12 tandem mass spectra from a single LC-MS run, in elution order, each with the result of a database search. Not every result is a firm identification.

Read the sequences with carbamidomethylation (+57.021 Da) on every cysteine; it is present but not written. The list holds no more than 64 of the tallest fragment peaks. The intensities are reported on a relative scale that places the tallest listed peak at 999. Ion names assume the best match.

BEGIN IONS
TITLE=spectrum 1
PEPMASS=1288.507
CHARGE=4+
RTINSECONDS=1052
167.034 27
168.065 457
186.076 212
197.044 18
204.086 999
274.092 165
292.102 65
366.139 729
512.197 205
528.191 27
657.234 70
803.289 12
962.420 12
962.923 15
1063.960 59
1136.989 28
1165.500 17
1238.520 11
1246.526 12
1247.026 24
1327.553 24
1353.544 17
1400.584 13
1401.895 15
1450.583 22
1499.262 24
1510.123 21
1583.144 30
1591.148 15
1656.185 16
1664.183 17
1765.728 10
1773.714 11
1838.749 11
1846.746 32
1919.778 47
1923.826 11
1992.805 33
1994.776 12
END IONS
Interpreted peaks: no assignments
Call: no peptide assigned

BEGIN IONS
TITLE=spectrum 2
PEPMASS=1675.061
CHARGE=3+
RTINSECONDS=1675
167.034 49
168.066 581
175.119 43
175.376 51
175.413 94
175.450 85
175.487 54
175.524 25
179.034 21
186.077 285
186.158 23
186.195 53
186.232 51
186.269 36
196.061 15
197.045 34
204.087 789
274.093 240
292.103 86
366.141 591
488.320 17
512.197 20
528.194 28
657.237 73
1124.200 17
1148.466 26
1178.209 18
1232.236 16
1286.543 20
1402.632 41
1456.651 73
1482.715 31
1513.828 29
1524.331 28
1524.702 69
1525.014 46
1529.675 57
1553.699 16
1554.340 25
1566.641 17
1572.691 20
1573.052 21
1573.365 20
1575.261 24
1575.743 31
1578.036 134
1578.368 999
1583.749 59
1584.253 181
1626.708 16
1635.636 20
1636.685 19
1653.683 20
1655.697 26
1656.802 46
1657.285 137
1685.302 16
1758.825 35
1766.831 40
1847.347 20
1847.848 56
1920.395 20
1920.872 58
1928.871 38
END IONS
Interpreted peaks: no assignments
Call: no reliable match

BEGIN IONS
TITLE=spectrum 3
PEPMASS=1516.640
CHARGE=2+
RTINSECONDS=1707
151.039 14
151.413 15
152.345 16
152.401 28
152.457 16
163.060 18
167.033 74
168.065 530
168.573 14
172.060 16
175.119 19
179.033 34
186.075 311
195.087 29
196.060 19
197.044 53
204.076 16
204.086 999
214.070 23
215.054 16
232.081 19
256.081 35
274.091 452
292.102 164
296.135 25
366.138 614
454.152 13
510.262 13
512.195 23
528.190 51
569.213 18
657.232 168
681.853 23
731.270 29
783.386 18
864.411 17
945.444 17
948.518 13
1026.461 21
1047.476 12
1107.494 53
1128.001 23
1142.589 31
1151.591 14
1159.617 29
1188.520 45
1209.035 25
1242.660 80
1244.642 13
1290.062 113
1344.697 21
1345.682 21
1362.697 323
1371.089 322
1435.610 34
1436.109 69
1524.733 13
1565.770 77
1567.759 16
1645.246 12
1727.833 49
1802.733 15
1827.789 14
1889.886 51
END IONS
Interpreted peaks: 175.12 y1 +R | 195.09 b2 +GH | 296.14 b3 +T | 510.26 b5 +LT | 948.52 y8-NH3 | 168.07 oxonium HexNAc-2H2O | 186.08 oxonium HexNAc-H2O | 204.09 oxonium HexNAc | 274.09 oxonium NeuAc-H2O | 292.10 oxonium NeuAc | 366.14 oxonium HexHexNAc | 528.19 oxonium Hex2HexNAc | 657.23 oxonium HexHexNAcNeuAc | 681.85 Y1^2+ | 783.39 Y2^2+ | 864.41 Y3^2+ | 945.44 Y4^2+ | 1026.46 Y5^2+ | 1159.62 Y0 | 1362.70 Y1 | 1565.77 Y2 | 1727.83 Y3 | 1889.89 Y4
Call: GHTLTLNFTR plus an N-glycan near 1873 Da; its composition is open
Probability: 0.90

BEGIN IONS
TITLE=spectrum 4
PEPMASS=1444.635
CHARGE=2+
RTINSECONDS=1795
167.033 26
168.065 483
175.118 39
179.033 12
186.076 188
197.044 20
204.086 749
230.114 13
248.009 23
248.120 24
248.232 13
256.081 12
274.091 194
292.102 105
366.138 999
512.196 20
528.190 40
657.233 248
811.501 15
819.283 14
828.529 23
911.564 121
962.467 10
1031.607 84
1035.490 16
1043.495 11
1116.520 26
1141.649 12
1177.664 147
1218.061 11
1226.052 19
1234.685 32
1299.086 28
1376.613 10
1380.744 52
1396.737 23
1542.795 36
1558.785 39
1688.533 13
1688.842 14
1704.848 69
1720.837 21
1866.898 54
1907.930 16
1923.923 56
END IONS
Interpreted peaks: no assignments
Call: no confident match

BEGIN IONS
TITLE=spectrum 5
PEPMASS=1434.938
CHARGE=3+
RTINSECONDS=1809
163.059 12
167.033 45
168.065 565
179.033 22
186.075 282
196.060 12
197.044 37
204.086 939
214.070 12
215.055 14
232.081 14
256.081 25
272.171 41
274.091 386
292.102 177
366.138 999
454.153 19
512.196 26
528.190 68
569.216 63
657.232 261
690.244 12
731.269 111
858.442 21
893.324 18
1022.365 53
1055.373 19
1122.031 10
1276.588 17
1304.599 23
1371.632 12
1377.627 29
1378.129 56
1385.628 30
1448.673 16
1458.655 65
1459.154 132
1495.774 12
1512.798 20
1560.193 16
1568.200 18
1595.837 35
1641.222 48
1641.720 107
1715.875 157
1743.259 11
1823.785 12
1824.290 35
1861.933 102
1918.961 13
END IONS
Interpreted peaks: no assignments
Call: none found

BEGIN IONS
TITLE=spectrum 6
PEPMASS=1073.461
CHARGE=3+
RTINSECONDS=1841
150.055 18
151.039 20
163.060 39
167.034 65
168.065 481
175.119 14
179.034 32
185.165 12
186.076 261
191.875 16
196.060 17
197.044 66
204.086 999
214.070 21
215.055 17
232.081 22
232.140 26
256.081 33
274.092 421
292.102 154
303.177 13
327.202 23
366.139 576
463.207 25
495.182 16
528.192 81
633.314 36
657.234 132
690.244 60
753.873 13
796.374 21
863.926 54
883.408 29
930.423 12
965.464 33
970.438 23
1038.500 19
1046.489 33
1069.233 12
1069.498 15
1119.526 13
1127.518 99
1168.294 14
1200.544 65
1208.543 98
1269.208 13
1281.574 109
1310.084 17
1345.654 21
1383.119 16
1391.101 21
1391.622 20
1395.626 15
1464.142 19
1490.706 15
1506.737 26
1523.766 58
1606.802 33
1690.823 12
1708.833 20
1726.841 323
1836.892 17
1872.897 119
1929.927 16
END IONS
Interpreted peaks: 175.12 y1 +R | 232.14 y2 +G | 303.18 y3 +A | 463.21 y4 +C | 633.31 y6 +GL | 796.37 y7 +Y | 883.41 y8 +S | 970.44 y9 +S | 327.20 b3 +LVN | 185.17 a2 | 168.07 oxonium HexNAc-2H2O | 186.08 oxonium HexNAc-H2O | 204.09 oxonium HexNAc | 274.09 oxonium NeuAc-H2O | 292.10 oxonium NeuAc | 366.14 oxonium HexHexNAc | 528.19 oxonium Hex2HexNAc | 657.23 oxonium HexHexNAcNeuAc | 863.93 Y1^2+ | 965.46 Y2^2+ | 1038.50 Y2+Fuc^2+ | 1046.49 Y3^2+ | 1127.52 Y4^2+ | 1208.54 Y5^2+ | 1523.77 Y0 | 1726.84 Y1 | 1872.90 Y1+Fuc | 1929.93 Y2
Call: LVNLN[Glycan:HexNAc3Hex4Fuc1NeuAc1]SSYGLCAGR
Probability: 0.90

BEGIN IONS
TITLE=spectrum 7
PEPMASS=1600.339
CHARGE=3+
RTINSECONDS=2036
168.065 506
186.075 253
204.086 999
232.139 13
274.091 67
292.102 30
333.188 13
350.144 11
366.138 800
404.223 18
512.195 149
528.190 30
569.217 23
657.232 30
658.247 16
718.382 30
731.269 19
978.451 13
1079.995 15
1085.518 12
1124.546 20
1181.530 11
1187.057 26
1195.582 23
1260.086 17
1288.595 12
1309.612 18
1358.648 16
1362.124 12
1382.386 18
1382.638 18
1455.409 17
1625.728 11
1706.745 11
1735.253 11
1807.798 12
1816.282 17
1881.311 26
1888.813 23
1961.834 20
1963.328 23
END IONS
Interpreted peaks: 232.14 y2 +GR | 333.19 y3 +T | 404.22 y4 +A | 718.38 y7 +SNL | 1124.55 y10 +CFV | 1195.58 y11 +A | 1358.65 y12 +Y | 978.45 y18^2+ | 168.07 oxonium HexNAc-2H2O | 186.08 oxonium HexNAc-H2O | 204.09 oxonium HexNAc | 274.09 oxonium NeuAc-H2O | 292.10 oxonium NeuAc | 366.14 oxonium HexHexNAc | 512.20 oxonium HexHexNAcFuc | 528.19 oxonium Hex2HexNAc | 657.23 oxonium HexHexNAcNeuAc | 1085.52 Y0^2+ | 1187.06 Y1^2+ | 1260.09 Y1+Fuc^2+ | 1288.60 Y2^2+
Call: ITPNNN[Glycan:HexNAc6Hex6Fuc1NeuAc1]GTYACFVSNLATGR via the M+1 peak
Probability: 0.90

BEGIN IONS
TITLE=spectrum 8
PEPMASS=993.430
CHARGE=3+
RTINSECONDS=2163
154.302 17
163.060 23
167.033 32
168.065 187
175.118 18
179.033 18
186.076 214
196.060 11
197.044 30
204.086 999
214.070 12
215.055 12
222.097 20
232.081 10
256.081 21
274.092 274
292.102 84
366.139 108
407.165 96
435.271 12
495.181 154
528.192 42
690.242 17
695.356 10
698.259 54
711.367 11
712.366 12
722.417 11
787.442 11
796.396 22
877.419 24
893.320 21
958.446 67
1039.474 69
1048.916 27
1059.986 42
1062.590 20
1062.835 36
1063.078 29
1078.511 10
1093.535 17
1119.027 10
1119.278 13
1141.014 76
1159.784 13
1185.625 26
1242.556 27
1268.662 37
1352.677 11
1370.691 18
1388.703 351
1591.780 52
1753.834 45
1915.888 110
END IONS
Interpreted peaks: 175.12 y1 +R | 435.27 y3 +LF | 722.42 y6 +TSV | 168.07 oxonium HexNAc-2H2O | 186.08 oxonium HexNAc-H2O | 204.09 oxonium HexNAc | 274.09 oxonium NeuAc-H2O | 292.10 oxonium NeuAc | 366.14 oxonium HexHexNAc | 528.19 oxonium Hex2HexNAc | 796.40 Y2^2+ | 877.42 Y3^2+ | 958.45 Y4^2+ | 1039.47 Y5^2+ | 1185.63 Y0 | 1388.70 Y1 | 1591.78 Y2 | 1753.83 Y3 | 1915.89 Y4
Call: SYN[Glycan:HexNAc5Hex3NeuAc1]VTSVLFR
Probability: 0.90

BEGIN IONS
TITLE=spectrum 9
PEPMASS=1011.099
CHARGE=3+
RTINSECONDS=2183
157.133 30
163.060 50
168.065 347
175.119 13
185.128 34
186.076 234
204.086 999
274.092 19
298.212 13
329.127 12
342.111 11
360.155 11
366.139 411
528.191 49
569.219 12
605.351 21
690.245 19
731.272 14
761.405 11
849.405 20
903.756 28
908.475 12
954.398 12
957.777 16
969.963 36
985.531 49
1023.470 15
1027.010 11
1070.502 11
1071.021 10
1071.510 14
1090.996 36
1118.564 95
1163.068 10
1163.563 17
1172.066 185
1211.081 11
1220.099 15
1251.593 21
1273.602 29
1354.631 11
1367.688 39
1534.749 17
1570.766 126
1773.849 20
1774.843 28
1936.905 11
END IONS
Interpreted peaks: no assignments
Call: no reliable match

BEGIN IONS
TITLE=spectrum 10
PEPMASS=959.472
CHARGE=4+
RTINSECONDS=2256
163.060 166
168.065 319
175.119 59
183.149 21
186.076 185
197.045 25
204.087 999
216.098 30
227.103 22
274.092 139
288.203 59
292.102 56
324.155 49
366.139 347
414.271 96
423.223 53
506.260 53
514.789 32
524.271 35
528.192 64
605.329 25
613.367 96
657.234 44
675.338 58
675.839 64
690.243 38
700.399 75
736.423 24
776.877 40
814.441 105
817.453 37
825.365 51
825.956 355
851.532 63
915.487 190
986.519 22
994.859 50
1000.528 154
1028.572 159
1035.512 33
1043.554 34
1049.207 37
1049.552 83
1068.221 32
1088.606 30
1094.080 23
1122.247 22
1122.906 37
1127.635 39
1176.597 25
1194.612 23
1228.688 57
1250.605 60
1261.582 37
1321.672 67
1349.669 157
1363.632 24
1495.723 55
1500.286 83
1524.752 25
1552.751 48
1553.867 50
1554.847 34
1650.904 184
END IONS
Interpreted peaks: 175.12 y1 +R | 288.20 y2 +L | 613.37 y5 +PVE | 700.40 y6 +S | 814.44 y7 +N | 915.49 y8 +T | 1028.57 y9 +L | 514.79 y9^2+ | 1127.64 y10 +V | 1228.69 y11 +T | 1650.90 y15 | 825.96 y15^2+ | 168.07 oxonium HexNAc-2H2O | 186.08 oxonium HexNAc-H2O | 204.09 oxonium HexNAc | 366.14 oxonium HexHexNAc | 528.19 oxonium Hex2HexNAc | 1000.53 Y1^3+ | 1049.21 Y1+Fuc^3+ | 1068.22 Y2^3+ | 1122.25 Y3^3+ | 1500.29 Y1^2+ | 216.10 internal TN | 227.10 internal PE | 324.16 internal PPE | 423.22 internal VPPE | 524.27 internal PPEVT
Call: RSNYTPITNVPPEVTVLTNSPVELR plus an N-glycan near 1038 Da; its composition is open
Probability: 0.90

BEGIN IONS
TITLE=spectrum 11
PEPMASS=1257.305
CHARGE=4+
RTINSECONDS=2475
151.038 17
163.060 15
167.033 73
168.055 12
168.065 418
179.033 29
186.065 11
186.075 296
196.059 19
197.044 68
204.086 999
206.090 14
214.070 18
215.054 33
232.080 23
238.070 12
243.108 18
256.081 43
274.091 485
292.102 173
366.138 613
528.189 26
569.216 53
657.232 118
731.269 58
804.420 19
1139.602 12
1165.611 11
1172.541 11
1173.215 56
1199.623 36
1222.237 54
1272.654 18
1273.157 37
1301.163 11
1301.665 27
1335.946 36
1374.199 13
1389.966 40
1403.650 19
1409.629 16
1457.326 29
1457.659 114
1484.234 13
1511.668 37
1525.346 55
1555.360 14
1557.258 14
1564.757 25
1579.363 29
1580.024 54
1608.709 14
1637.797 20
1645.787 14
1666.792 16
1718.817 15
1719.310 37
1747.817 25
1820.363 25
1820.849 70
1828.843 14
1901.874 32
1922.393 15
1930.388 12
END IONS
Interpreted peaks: no assignments
Call: unassigned

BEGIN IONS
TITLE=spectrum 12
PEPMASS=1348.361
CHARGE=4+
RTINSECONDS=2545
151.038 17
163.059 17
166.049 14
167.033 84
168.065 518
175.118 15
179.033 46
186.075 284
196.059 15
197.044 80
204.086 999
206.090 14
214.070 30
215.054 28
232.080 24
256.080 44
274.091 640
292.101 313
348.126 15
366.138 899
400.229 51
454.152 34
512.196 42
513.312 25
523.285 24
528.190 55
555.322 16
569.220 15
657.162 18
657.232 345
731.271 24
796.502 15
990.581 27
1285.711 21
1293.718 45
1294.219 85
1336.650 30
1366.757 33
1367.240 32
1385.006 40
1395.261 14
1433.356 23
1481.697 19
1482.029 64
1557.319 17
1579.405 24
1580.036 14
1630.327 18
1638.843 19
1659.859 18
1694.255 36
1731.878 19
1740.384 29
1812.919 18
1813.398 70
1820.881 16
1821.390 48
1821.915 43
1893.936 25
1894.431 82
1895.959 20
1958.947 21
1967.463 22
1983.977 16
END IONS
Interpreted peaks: 175.12 y1 +R | 400.23 y4 +PAG | 513.31 y5 +L | 796.50 y8 +ALV | 990.58 y10 +GH | 523.29 b5-NH3 | 168.07 oxonium HexNAc-2H2O | 186.08 oxonium HexNAc-H2O | 204.09 oxonium HexNAc | 274.09 oxonium NeuAc-H2O | 292.10 oxonium NeuAc | 366.14 oxonium HexHexNAc | 512.20 oxonium HexHexNAcFuc | 528.19 oxonium Hex2HexNAc | 657.23 oxonium HexHexNAcNeuAc | 1293.72 Y1^2+ | 1366.76 Y1+Fuc^2+ | 1395.26 Y2^2+ | 1557.32 Y4^2+ | 1294.22 Y1^2+ isotope
Call: QLINALQIN[Glycan:HexNAc5Hex6Fuc1NeuAc3]NTAVGHALVLPAGR
Probability: 0.90

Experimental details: Proteins digested either in solution (ISD) or by protein aggregation capture (PAC); optional plasma pretreatments coded SMSC and RPR; LC-MS/MS proteomics. Digestion of the proteins employed trypsin. The fragments were produced by HCD.